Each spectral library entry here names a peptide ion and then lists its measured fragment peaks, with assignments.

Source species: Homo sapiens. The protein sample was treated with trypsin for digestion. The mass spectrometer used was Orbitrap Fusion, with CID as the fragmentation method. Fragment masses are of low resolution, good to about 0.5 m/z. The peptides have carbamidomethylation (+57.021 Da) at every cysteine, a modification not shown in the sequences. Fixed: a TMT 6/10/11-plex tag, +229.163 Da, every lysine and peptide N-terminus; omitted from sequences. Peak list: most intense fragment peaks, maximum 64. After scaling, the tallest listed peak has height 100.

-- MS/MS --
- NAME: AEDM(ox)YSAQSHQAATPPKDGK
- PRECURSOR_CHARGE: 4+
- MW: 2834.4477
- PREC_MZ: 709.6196
productMz:433.30 | I:4 | assignment:y2
productMz:501.99 | I:2
productMz:536.76 | I:3
productMz:545.32 | I:3 | assignment:b3
productMz:550.61 | I:19 | assignment:y6²⁺
productMz:565.96 | I:2
productMz:601.06 | I:7 | assignment:y7²⁺
productMz:602.42 | I:2
productMz:615.52 | I:1
productMz:627.53 | I:1
productMz:636.71 | I:10 | assignment:y8²⁺
productMz:642.56 | I:1
productMz:651.63 | I:2
productMz:660.05 | I:3
productMz:660.99 | I:1
productMz:665.22 | I:1
productMz:668.43 | I:1
productMz:669.62 | I:4
productMz:672.19 | I:22 | assignment:y9²⁺
productMz:674.68 | I:5
productMz:678.23 | I:11
productMz:679.80 | I:1
productMz:682.87 | I:3
productMz:683.63 | I:1
productMz:685.14 | I:4
productMz:688.62 | I:9
productMz:689.53 | I:15
productMz:692.03 | I:5
productMz:692.99 | I:1
productMz:693.89 | I:100
productMz:696.42 | I:1
productMz:697.78 | I:2
productMz:698.78 | I:1
productMz:701.15 | I:7
productMz:715.56 | I:4
productMz:727.62 | I:5
productMz:733.45 | I:1
productMz:735.71 | I:4
productMz:736.47 | I:6
productMz:743.38 | I:1
productMz:747.01 | I:3
productMz:747.80 | I:6
productMz:750.98 | I:3
productMz:764.56 | I:2
productMz:765.45 | I:1
productMz:780.89 | I:2
productMz:783.28 | I:5
productMz:801.94 | I:4
productMz:802.97 | I:1
productMz:804.47 | I:3 | assignment:y11²⁺
productMz:818.58 | I:4 | assignment:b13²⁺
productMz:827.92 | I:2
productMz:847.69 | I:2
productMz:860.12 | I:4
productMz:869.36 | I:2
productMz:872.29 | I:2
productMz:873.35 | I:2
productMz:880.90 | I:2
productMz:893.04 | I:1
productMz:893.99 | I:3
productMz:895.04 | I:3
productMz:912.57 | I:2
productMz:1141.11 | I:1
productMz:1228.21 | I:1
How sure: 99%

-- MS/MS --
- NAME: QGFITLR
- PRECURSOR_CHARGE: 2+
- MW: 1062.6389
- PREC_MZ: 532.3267
productMz:175.07 | I:26 | assignment:y1
productMz:230.20 | I:28
productMz:271.20 | I:10
productMz:288.29 | I:10
productMz:305.73 | I:9
productMz:321.19 | I:14
productMz:330.20 | I:17 | assignment:a1
productMz:358.22 | I:19 | assignment:b1
productMz:372.00 | I:10
productMz:376.24 | I:57
productMz:379.82 | I:20
productMz:385.16 | I:14
productMz:389.01 | I:19
productMz:396.69 | I:8
productMz:400.14 | I:12
productMz:404.80 | I:15
productMz:415.23 | I:12 | assignment:b2
productMz:445.45 | I:12
productMz:449.32 | I:13
productMz:460.91 | I:12
productMz:469.38 | I:8
productMz:475.68 | I:30
productMz:483.75 | I:13
productMz:496.63 | I:13
productMz:497.39 | I:12
productMz:500.28 | I:15
productMz:501.19 | I:17
productMz:502.33 | I:19 | assignment:y4
productMz:504.33 | I:9
productMz:509.19 | I:12
productMz:510.60 | I:100
productMz:512.01 | I:20
productMz:514.15 | I:27
productMz:515.20 | I:10
productMz:516.37 | I:31
productMz:517.37 | I:20
productMz:518.45 | I:19
productMz:520.80 | I:47
productMz:523.59 | I:84 | assignment:parent-H2O²⁺
productMz:526.31 | I:18
productMz:558.31 | I:13
productMz:562.26 | I:31 | assignment:b3
productMz:610.51 | I:21
productMz:611.31 | I:14
productMz:645.35 | I:18
productMz:647.33 | I:8
productMz:675.31 | I:53 | assignment:b4
productMz:676.29 | I:11 | assignment:b4 isotope
productMz:706.31 | I:39 | assignment:y6
productMz:707.30 | I:22 | assignment:y6 isotope
productMz:758.28 | I:18 | assignment:b5-H2O
productMz:776.33 | I:54 | assignment:b5
productMz:777.45 | I:9 | assignment:b5 isotope
productMz:787.37 | I:20
productMz:808.22 | I:13
productMz:834.30 | I:16
productMz:861.27 | I:8
productMz:871.21 | I:17
productMz:889.47 | I:39 | assignment:b6
productMz:905.28 | I:24
productMz:906.28 | I:40
productMz:907.30 | I:31
productMz:908.31 | I:21
productMz:909.36 | I:28
How sure: 99%